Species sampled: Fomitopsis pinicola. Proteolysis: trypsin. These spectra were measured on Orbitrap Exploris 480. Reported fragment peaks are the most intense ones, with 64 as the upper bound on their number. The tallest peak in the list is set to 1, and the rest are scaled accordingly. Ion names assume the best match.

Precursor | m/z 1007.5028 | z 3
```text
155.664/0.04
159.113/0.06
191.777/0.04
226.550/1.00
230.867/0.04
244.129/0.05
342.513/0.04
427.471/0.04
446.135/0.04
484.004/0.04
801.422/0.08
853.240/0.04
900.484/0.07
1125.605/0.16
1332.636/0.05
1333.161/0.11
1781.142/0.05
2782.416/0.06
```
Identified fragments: a2 = 159.113, b3 = 244.129, y7 = 801.422, y8 = 900.484, y10 = 1125.605, y23++ = 1332.636
Peptide candidates: {"SVGITMLNERPEYGYANPQVAANEQIR": 0.60}
Precursor neutral mass: 3019.487 Da